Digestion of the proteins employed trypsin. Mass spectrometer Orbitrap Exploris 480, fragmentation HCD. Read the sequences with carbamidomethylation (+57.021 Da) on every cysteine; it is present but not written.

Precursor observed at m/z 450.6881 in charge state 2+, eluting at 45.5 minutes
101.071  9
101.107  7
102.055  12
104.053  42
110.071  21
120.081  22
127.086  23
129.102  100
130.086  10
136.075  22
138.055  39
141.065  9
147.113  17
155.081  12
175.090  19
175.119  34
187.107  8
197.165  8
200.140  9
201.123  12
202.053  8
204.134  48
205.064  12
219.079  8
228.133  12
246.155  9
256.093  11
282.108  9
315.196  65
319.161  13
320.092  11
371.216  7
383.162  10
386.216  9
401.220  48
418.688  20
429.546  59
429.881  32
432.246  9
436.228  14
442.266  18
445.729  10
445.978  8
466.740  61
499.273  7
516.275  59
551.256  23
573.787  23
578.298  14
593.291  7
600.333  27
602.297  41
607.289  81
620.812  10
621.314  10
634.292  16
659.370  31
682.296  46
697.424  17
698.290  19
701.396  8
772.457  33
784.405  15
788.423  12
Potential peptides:
1. AM(+15.99)MDNFR (90%)
Molecular formula: C36H57N11O12S2
Monoisotopic mass: 899.3630 Da
Mass error: -1.5 ppm
Share of listed intensity explained: 15%
Backbone bonds with an ion: 4 of 6
Precursor neutral mass: 899.362 Da
Fragment ions:
- 175.119: y1 +R
- 436.228: y3 +NF
- 551.256: y4 +D
- 682.296: y5 +M
- 219.079: b2 +AM(+15.99)
- 155.081: b2-CH4SO
- 418.688: precursor-CH4SO++
- 104.053: immonium M
- 120.081: immonium F
Apparently also in the isolation window: KLNLLDGK, 2+, precursor 450.78. Ions: y1 147.113, y2 204.134, y3 319.161, y4 432.246, y6 659.370, b6 697.424, y7 772.457